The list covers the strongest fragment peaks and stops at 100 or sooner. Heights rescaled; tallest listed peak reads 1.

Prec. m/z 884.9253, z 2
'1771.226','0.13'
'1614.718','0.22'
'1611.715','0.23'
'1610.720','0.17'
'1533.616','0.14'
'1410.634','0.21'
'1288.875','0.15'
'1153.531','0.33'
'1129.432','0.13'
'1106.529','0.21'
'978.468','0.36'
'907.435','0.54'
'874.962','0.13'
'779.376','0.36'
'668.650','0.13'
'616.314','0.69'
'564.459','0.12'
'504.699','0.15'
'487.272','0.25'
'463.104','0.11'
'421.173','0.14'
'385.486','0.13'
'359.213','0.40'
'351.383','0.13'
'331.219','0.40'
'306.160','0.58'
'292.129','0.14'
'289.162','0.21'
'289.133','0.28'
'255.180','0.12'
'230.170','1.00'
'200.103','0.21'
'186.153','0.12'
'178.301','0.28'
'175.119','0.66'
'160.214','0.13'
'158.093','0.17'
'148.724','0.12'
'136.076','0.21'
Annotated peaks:
y(1)	175.12
y(2)	306.16
y(9)	1153.53
y(11)	1410.63
b(1)	359.21
b(2)	487.27
b(3)	616.31
b(4)	779.38
b(5)	907.44
b(6)	978.47
b(7)	1106.53
y(1)-NH3	158.09
y(2)-NH3	289.13
a(1)	331.22
internal QA	200.10
internal YQ	292.13
internal QEY	421.17
imm Y	136.08
tag ion	230.17
Candidate sequences:
1. [TMT6plex]-EQEYQAQVEEMR [firm, 99%]
Modified residues: a TMT 6/10/11-plex tag on the N-terminus
Calculated mass: 1767.8301 Da
Explained intensity: 70%
Cleavages seen: 9 of 11
Taxon: Mus musculus
Measured neutral mass: 1767.836 Da

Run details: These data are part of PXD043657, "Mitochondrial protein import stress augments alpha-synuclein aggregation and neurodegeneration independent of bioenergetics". The biological material was derived from Mus musculus. Conditions of this sample: material: spinal cord, Triton X-100 insoluble fraction; extract: 0.5% Triton X-100 insoluble fraction. The protease used was trypsin. The data come from Orbitrap Fusion Lumos.